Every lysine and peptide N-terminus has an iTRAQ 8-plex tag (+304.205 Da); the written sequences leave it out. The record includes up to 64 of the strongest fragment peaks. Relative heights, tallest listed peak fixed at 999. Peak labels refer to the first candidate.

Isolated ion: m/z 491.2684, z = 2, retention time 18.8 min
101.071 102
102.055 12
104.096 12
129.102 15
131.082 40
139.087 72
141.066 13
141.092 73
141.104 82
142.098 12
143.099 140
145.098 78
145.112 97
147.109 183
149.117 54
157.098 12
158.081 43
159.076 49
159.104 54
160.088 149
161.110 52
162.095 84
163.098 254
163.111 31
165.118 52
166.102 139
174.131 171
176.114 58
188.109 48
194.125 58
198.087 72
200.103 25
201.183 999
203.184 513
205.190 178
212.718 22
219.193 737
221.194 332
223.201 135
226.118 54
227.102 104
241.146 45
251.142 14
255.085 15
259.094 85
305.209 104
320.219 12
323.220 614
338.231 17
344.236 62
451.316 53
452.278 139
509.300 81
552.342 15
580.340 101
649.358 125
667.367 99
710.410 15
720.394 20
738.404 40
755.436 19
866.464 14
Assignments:
452.278: b1
509.300: b2
580.340: b3
667.367: b4
738.404: b5
866.464: b6
226.118: y2-H2O
227.102: y2-NH3
649.358: b4-H2O
720.394: b5-H2O
552.342: a3
710.410: a5
101.071: imm Q
305.209: intact tag
Sequence: FGASAQP - strong, 90%
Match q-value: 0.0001; Order taken from the database: none

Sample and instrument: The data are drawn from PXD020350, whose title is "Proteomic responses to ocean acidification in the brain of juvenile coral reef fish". The biological material was derived from Acanthochromis polyacanthus. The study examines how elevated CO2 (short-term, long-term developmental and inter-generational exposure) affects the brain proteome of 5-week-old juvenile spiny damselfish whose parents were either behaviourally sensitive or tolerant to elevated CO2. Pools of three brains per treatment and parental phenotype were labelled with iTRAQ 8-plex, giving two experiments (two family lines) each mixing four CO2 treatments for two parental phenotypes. Proteins were digested with trypsin. Instrument used: Q Exactive HF.